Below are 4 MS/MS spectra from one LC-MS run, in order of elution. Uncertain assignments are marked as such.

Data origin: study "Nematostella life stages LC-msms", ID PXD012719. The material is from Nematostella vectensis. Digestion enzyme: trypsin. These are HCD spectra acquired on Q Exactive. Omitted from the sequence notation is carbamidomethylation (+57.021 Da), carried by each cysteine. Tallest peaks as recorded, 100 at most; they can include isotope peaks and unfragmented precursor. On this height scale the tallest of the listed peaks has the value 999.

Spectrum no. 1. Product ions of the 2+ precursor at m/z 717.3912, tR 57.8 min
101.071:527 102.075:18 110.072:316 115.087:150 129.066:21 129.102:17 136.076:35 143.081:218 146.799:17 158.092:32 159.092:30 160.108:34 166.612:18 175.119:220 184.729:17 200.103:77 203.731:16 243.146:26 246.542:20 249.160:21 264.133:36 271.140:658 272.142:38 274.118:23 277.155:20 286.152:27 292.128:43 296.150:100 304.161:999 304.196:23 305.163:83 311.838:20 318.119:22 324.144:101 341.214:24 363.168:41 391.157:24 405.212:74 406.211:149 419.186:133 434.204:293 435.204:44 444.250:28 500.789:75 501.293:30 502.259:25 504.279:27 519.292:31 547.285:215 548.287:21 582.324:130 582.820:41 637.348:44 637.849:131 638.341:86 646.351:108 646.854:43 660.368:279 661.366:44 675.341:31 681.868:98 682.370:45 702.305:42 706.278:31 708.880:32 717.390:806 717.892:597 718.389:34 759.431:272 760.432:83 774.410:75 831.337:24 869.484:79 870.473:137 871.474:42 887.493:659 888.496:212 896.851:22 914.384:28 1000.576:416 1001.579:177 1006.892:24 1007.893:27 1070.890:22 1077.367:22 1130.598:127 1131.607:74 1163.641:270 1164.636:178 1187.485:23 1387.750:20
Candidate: not identified
Measured neutral mass: 1432.768 Da

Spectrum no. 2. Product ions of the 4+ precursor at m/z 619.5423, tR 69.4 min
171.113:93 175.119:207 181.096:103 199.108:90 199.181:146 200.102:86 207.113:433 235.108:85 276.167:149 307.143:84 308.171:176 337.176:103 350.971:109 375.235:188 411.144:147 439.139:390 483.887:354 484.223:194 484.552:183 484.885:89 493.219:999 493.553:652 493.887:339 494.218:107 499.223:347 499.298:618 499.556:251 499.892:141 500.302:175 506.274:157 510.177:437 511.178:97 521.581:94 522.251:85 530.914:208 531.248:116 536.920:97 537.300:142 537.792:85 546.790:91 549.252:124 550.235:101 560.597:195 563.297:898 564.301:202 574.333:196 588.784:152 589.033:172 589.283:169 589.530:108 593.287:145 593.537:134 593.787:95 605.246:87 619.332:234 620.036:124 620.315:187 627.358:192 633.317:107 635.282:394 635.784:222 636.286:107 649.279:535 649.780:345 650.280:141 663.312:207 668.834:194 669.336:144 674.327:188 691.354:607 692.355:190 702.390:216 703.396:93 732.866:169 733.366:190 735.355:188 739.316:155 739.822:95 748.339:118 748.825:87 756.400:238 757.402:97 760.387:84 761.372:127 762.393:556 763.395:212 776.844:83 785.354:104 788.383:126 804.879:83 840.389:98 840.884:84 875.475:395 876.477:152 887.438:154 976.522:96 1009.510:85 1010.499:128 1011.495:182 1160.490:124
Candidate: not identified
Measured neutral mass: 2474.140 Da

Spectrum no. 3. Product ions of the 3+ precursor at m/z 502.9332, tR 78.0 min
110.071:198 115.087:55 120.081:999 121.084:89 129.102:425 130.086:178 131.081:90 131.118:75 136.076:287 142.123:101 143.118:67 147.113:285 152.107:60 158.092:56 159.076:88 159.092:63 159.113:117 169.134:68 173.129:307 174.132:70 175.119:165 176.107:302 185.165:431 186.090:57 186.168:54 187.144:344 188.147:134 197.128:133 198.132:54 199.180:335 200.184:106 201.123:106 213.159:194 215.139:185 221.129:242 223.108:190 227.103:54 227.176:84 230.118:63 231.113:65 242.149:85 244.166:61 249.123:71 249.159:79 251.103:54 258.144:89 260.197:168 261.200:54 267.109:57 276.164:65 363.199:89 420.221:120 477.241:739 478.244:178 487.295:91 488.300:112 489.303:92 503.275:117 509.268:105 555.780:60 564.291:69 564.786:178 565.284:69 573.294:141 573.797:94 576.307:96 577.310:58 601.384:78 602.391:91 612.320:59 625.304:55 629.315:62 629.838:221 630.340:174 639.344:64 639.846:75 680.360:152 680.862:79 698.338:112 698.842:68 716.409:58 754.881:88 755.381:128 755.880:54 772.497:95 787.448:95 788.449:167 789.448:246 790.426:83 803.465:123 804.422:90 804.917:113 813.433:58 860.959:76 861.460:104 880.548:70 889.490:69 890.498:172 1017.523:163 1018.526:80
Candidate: FTLQGFFRPHEK - probable, 95%
Chemical formula: C72H103N19O17; Calculated monoisotopic mass: 1505.7779 Da; Matched intensity: 31%; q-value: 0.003; Species: Nematostella vectensis; Measured neutral mass: 1505.778 Da
Fragment matches:
110.071  Imm-H
120.081  Imm-F
121.084  Imm-F isotope
129.102  y1-H2O+
130.086  y1-NH3+
147.113  y1+
221.129  a2+
231.113  b2-H2O+
249.123  b2+
258.144  y2-H2O+
509.268  y8++
564.291  y9-H2O++
564.786  y9-NH3++
565.284  y9-NH3++ isotope
573.294  y9++
573.797  y9++ isotope
629.838  y10++
630.340  y10++ isotope
680.360  y11++
680.862  y11++ isotope
813.433  y6+
1017.523  y8+
1018.526  y8+ isotope

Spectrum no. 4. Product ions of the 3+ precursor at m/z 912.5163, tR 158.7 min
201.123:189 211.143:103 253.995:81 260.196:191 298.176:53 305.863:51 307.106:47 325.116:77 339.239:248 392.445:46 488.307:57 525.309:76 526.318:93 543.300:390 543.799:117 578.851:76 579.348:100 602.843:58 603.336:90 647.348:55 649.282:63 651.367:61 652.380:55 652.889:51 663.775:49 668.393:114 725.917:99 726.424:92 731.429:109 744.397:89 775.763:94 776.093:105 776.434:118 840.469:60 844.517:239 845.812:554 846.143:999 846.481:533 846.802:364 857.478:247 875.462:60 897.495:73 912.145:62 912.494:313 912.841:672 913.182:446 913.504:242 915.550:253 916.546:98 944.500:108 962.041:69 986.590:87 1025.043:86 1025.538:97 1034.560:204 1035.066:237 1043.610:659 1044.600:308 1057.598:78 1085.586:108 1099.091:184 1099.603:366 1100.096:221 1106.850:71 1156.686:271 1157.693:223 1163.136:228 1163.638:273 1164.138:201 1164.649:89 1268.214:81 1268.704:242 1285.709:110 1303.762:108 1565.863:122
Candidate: no reliable match
Measured neutral mass: 2734.527 Da